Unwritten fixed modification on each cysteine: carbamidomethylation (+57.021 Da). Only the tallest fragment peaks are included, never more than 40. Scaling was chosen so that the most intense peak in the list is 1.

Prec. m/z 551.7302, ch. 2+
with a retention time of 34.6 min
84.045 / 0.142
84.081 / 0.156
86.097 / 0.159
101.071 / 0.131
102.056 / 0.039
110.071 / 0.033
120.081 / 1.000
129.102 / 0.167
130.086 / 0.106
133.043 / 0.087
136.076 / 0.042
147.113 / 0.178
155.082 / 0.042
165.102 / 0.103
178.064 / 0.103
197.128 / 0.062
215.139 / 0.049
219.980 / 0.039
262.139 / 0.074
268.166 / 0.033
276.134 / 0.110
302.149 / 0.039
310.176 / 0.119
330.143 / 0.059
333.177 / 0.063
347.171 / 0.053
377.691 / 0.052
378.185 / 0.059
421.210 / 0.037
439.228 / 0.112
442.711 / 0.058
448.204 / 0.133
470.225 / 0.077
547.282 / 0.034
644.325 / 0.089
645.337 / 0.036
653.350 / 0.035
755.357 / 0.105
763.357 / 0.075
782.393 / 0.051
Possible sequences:
* CCETLEYK (confidence 99%)
Modified residues: only the fixed ones
Chemical formula: C45H71N11O17S2
Error: -1.1 ppm
From protein: LD33138p (Mtx2, Q9VW58)
Species: Drosophila melanogaster
Ions assigned: 147.113 (y1+) | 129.102 (y1-H2O+) | 86.097 (imm. L/I) | 84.081 (imm. K-NH3) | 84.045 (imm. E-H2O) | 310.176 (y2+) | 130.086 (y1-NH3+) | 133.043 (a1+) | 782.393 (y6+) | 136.076 (imm. Y) | 102.056 (imm. E) | 421.210 (y3-H2O+) | 653.350 (y5+)

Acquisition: Taxon: Drosophila melanogaster. Sample conditions: material: flight muscle. The protein sample was treated with trypsin for digestion. Instrument: Q Exactive HF (fragmentation by HCD).